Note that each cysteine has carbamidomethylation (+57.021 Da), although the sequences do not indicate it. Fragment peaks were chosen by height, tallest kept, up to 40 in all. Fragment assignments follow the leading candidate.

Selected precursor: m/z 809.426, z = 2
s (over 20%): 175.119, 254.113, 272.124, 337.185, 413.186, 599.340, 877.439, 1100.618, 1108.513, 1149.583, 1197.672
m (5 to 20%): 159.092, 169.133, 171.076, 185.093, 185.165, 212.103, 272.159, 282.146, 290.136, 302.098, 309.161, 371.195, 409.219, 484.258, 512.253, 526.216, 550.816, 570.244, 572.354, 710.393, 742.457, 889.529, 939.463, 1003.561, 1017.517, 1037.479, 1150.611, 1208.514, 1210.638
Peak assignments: 171.076 = b2-H2O+ | 175.119 = y1+ | 212.103 = int(PN) | 272.124 = b3-H2O+ | 290.136 = b3+ | 550.816 = y10++ | 572.354 = y5+ | 599.340 = y11++ | 742.457 = y7+ | 889.529 = y8+ | 1003.561 = y9+ | 1100.618 = y10+ | 1197.672 = y11+
Leading candidate: STTMPPNFGLGQVLR (very high, 99%)
Explained intensity: 52%
Cleavages seen: 8 of 14
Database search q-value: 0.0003
Precursor neutral mass: 1616.837 Da
Order taken from the database: S1-T3, G9-L10, G11-L14

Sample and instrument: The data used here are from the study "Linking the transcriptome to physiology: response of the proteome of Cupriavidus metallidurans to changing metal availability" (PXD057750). The sample was taken from Cupriavidus metallidurans CH34. Sample conditions: medium: Tris-buffered mineral salt medium with sodium gluconate. Cleaved with trypsin. Mass spectrometer Orbitrap Exploris 480, fragmentation HCD.